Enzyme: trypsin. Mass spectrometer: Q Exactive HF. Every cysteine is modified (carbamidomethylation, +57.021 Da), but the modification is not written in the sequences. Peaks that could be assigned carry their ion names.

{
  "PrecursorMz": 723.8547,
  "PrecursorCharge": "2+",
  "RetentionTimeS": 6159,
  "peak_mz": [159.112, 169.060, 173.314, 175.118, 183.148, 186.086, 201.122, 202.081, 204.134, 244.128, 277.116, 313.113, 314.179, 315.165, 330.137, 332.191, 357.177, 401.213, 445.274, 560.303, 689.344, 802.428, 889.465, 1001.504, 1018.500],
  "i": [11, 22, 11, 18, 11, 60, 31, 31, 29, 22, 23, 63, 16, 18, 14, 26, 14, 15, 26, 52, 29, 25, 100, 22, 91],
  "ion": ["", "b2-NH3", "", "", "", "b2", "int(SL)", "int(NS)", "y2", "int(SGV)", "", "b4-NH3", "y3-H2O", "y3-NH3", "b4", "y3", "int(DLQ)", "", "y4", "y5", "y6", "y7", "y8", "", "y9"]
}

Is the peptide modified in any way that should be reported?
No modification to report.

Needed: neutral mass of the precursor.
With 1.00728 as the proton mass, (m/z − 1.00728) × 2 = 1445.695 Da.

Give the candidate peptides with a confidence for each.
ANSGVESLEDLQGK
Certainty: 0.99

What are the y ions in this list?
y2, y3, y4, y5, y6, y7, y8 and y9.

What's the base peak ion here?
The peak at m/z 889.465 is the ion y8, which here means the last 8 residues (SLEDLQGK), charge 1+.

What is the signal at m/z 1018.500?
What appears at m/z 1018.500 is y9, namely the last 9 residues (ESLEDLQGK), charge 1+.